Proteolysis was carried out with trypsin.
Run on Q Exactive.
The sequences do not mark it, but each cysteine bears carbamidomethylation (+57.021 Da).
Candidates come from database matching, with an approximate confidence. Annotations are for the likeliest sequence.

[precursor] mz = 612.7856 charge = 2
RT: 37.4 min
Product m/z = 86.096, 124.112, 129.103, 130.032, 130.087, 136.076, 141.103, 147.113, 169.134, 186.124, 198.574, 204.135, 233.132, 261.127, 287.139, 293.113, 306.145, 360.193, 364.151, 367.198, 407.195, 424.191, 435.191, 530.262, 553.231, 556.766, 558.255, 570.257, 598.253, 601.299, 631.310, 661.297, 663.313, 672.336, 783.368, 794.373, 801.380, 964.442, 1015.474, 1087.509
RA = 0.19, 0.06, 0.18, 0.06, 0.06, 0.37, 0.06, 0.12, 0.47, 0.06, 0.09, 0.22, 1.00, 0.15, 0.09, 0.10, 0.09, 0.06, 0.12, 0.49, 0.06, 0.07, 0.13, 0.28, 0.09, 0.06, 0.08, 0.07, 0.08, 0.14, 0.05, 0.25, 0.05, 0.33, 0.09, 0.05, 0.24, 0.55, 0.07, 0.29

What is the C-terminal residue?
Lysine, symbol K.

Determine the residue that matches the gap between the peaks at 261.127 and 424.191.
Gap 163.064: tyrosine (Y), residue mass 163.063.

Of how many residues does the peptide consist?
10 amino acid residues.

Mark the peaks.
147.113 y1 +K
204.135 y2 +G
367.198 y3 +Y
530.262 y4 +Y
601.299 y5 +A
672.336 y6 +A
801.380 y7 +E
964.442 y8 +Y
261.127 b2 +M[+15.9949]I
424.191 b3 +Y
553.231 b4 +E
129.103 y1-H2O
130.087 y1-NH3
186.124 y2-H2O
783.368 y7-H2O
360.193 b3-CH4SO
631.310 b6-CH4SO
794.373 b7-CH4SO
233.132 a2
293.113 int. YE
306.145 int. AAY
364.151 int. YEA
435.191 int. YEAA
86.096 immonium L/I
136.076 immonium Y

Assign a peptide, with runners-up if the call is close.
M[+15.9949]IYEAAYYGK
Assignment confidence: 0.99

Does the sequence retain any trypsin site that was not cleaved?
The peptide contains none.

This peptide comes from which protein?
Iron-containing alcohol dehydrogenase (FUT82_07395, A0AAE6IT57, Treponema phagedenis), residues 372 to 381 (not unique: other genes encoding it, 1).

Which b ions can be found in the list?
b2, b3 and b4.

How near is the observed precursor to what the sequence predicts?
Calculation gives m/z 612.7839, hence an error of +2.8 ppm.